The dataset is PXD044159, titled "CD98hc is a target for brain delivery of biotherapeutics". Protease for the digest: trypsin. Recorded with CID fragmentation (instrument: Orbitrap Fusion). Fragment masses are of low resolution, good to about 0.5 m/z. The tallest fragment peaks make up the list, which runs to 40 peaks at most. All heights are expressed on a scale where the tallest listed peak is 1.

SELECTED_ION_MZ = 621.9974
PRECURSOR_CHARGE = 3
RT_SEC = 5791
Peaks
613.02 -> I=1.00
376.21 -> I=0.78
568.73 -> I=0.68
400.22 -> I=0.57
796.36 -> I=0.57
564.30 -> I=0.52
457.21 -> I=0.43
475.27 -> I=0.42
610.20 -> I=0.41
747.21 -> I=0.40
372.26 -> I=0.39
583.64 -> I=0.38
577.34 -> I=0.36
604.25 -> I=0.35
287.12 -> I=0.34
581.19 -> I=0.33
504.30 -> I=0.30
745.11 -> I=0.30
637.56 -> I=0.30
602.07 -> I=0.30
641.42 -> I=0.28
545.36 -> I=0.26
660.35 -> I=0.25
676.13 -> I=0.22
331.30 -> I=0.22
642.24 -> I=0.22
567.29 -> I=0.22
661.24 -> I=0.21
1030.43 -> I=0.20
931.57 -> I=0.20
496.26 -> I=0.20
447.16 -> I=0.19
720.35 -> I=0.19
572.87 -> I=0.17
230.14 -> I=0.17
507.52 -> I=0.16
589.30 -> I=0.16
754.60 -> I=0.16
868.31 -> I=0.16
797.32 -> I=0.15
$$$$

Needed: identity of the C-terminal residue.
Lysine, written K.

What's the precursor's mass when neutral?
The neutral mass is 1862.970 Da, from (m/z − 1.00728) × 3.

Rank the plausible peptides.
* SWTAVDTAAQISEQK(tmt), probable, 90%

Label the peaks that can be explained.
b7-H2O++ 372.26
y1 376.21
y2 504.30
b5 545.36
b11++ 572.87
b6 or y10++ 660.35
y4 720.35
b14++ 745.11
y13++ 796.36

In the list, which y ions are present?
y1, y2, y4 and y13.

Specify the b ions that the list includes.
b5, b11 and b14.

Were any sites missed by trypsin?
No site was missed.